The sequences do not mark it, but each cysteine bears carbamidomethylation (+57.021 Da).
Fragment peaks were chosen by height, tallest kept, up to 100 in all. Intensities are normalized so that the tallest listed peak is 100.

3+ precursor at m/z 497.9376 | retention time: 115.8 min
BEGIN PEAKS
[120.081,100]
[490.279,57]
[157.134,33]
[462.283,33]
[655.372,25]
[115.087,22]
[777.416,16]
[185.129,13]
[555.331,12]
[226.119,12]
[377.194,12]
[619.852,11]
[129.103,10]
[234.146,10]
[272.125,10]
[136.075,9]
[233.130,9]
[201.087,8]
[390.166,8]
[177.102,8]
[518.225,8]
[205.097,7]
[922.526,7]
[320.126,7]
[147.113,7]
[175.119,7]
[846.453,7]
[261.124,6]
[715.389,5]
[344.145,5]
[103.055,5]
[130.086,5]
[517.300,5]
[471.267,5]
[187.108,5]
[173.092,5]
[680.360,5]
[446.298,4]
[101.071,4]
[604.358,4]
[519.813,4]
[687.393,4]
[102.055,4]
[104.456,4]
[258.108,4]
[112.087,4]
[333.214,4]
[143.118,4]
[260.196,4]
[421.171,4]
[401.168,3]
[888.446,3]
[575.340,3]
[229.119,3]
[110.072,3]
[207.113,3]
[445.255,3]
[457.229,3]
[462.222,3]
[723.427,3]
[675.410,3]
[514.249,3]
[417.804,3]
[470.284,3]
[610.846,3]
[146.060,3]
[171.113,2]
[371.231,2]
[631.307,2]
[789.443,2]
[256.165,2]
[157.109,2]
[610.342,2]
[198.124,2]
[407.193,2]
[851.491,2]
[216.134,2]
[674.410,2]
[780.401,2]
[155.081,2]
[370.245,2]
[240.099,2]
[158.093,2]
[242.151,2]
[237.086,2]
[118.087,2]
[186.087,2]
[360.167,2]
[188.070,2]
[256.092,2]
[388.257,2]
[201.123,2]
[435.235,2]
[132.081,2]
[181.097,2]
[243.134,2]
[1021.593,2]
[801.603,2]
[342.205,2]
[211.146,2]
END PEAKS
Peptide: RYGLPQPYEQLK (0.99)
Mods: none
Molecular formula: C69H106N18O19
Calculated mass: 1490.7882 Da
Source protein: Adenylosuccinate lyase (purB, A0ABR4RCY5)
Measured neutral mass: 1490.791 Da
Order not fixed by the main ion series: R1-G3, P5-Q6
Peak annotations: 101.071 (imm. Q), 102.055 (imm. E), 112.087 (imm. R-NH3), 129.103 (y1-H2O), 130.086 (y1-NH3), 136.075 (imm. Y), 147.113 (y1), 260.196 (y2), 360.167 (b3-NH3), 370.245 (y3-H2O), 371.231 (y3-NH3), 377.194 (b3), 388.257 (y3), 462.283 (a4), 490.279 (b4), 517.300 (y4), 680.360 (y5), 687.393 (a6), 715.389 (b6), 777.416 (y6), 888.446 (y7-NH3)

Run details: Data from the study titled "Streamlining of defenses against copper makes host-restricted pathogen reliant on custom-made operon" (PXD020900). The sample originates from Bordetella bronchiseptica. Recorded for this sample: material: cells; medium: Stainer-Scholte medium. Proteolysis was carried out with trypsin. Recorded on Q Exactive.